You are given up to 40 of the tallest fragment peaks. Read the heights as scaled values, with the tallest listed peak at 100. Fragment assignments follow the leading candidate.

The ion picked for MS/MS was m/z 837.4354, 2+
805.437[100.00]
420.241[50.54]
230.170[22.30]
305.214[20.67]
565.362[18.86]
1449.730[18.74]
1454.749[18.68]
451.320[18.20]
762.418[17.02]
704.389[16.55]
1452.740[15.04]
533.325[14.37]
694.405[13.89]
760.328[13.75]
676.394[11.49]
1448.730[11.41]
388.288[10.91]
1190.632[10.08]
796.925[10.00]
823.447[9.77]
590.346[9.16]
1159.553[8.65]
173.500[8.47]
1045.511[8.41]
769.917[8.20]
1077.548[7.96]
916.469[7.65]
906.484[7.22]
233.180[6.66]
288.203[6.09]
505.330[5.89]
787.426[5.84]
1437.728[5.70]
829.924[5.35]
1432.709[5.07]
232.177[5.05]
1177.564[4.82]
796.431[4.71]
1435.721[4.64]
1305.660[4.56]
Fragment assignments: y(4)-H2O = 805.44; b(1) = 420.24; cleaved tag = 305.21; y(2) = 565.36; y(1) = 451.32; b(4) = 704.39; b(2) = 533.33; y(3) = 694.41; y(3)-H2O = 676.39; y(8)-CH4SO = 1190.63; y(4) = 823.45; b(3) = 590.35; b(8)-CH4SO = 1159.55; b(7)-CH4SO = 1045.51; y(7)-CH4SO = 1077.55; b(6)-CH4SO = 916.47; y(5)-CH4SO = 906.48; a(2) = 505.33; b(5)-CH4SO = 787.43
Peptide matches: {"[+304.2071]-DLGNM[+15.9949]EENK[+304.2071]": "99%"}
Modifications: a TMTpro tag on the N-terminus, oxidation on M5 and a TMTpro tag on K9 | Calculated monoisotopic mass: 1672.8587 Da | Bonds covered: 8 of 8 | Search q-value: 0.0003 | Neutral mass: 1672.856 Da | Order not fixed by the main ion series: none

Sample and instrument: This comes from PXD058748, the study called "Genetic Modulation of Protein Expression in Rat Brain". Taxonomy: Rattus norvegicus. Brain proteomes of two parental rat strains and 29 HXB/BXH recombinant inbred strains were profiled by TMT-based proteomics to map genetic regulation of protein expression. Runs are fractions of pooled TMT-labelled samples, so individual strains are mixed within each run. Proteins were proteolysed with trypsin. The peptide ions were fragmented by HCD; the mass spectrometer was Orbitrap Fusion.